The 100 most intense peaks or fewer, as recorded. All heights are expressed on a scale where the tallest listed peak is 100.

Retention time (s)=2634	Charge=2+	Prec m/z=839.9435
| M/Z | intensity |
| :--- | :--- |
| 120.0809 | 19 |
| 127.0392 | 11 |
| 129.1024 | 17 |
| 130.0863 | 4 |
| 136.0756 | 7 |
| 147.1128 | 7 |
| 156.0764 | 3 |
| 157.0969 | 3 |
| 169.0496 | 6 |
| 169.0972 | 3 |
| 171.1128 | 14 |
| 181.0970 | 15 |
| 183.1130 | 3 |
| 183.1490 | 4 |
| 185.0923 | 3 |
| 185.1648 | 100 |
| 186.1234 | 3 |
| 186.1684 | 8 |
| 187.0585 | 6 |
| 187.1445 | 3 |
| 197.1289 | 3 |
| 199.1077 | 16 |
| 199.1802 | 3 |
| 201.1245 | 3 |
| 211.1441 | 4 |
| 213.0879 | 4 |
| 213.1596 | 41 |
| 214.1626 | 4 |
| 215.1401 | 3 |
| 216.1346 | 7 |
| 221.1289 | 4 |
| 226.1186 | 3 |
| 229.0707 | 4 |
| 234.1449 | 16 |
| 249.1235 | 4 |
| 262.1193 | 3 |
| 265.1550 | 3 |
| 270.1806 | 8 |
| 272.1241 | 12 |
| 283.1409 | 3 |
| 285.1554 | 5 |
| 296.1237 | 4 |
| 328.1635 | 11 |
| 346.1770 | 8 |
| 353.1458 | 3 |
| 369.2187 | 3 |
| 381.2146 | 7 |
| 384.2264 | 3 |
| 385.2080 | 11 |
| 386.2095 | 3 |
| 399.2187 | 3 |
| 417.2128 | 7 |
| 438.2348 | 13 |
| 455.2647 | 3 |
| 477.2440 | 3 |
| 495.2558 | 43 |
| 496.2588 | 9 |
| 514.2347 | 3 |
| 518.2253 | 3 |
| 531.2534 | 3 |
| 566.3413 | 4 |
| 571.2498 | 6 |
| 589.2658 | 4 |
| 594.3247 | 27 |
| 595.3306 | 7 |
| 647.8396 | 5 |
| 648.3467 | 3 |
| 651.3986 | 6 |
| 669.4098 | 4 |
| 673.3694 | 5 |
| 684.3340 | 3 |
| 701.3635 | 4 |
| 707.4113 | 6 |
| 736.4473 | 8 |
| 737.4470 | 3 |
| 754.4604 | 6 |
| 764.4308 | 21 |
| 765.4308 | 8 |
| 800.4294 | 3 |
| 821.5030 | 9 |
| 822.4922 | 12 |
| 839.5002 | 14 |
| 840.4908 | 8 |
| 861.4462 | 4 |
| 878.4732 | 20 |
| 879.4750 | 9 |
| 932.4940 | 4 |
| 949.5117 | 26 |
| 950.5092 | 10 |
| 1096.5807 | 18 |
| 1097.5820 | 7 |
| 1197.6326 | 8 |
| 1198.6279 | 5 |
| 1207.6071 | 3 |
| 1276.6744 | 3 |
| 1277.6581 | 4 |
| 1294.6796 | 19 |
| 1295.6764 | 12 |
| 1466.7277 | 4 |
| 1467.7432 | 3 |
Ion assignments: y1 +K = 147.11, y2 +S = 234.14, y3 +F = 381.21, y4 +G = 438.23, y5 +G = 495.26, y6 +V = 594.32, y7 +L = 707.41, y8 +G = 764.43, y9 +N = 878.47, y10 +A = 949.51, y11 +F = 1096.58, y12 +T = 1197.63, y13 +P = 1294.68, y13^2+ = 647.84, y15 +GD = 1466.73, b2 +LV = 213.16, b3 +G = 270.18, b4 +D = 385.21, y1-H2O = 129.10, y1-NH3 = 130.09, y2-H2O = 216.13, y5-H2O = 477.24, y9-NH3 = 861.45, y13-H2O = 1276.67, y13-NH3 = 1277.66, a2 = 185.16, int. VG = 157.10, int. GL = 171.11, int. PT-H2O = 181.10, int. DP-CO = 185.09, int. PT = 199.11, int. DP = 213.09, int. TF-CO = 221.13, int. TF = 249.12, int. GGF = 262.12, int. VGD = 272.12, int. NGL = 285.16, int. PTF-H2O = 328.16, int. PTF = 346.18, int. NGLV = 384.23, int. PTFA = 417.21, int. PTFAN = 531.25, imm(F) = 120.08, a2 M+1 = 186.17, b2 M+1 = 214.16, b4 M+1 = 386.21, y5 M+1 = 496.26, y6 M+1 = 595.33, y13^2+ M+1 = 648.35, y8 M+1 = 765.43, y9 M+1 = 879.48, y10 M+1 = 950.51, y11 M+1 = 1097.58, y12 M+1 = 1198.63, y13 M+1 = 1295.68, y15 M+1 = 1467.74
Putative IDs:
  LVGDPTFANGLVGGFSK, firm
Mods: none | Monoisotopic mass: 1677.8726 Da | Explained intensity: 76% | Cleavages seen: 15 of 16 | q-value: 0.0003

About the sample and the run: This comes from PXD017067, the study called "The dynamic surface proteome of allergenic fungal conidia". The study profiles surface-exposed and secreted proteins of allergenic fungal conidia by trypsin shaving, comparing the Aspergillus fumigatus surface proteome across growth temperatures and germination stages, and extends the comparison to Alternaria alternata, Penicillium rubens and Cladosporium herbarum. Conditions of this sample: organism: Alternaria alternata; material: resting conidia. The proteins had been digested by trypsin. MS instrument: Q Exactive.